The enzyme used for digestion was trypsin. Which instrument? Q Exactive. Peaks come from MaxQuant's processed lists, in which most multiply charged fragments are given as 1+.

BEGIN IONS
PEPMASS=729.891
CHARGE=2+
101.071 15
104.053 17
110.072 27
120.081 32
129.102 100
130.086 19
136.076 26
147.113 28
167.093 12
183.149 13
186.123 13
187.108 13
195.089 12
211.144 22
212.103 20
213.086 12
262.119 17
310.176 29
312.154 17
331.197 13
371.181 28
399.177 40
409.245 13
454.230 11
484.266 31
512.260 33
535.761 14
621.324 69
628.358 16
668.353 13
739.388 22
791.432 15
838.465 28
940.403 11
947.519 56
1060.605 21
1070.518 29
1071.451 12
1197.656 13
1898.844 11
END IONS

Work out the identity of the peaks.
110.072 H immonium | 120.081 F immonium | 129.102 y1-H2O | 130.086 y1-NH3 | 136.076 Y immonium | 147.113 y1 | 167.093 internal-GH-CO | 195.089 internal-GH | 213.086 internal-PD | 262.119 b3 | 310.176 y2 | 312.154 internal-VPD | 371.181 a4 | 399.177 b4 | 409.245 y3 | 484.266 a5 | 512.260 b5 | 621.324 y5 | 668.353 b7 | 739.388 b8 | 791.432 y7 | 838.465 b9 | 947.519 y9 | 1060.605 y10 | 1197.656 y11

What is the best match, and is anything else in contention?
* GFGHIGVAVPDVYK - very strong, 99%

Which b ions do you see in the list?
b3, b4, b5, b7, b8 and b9.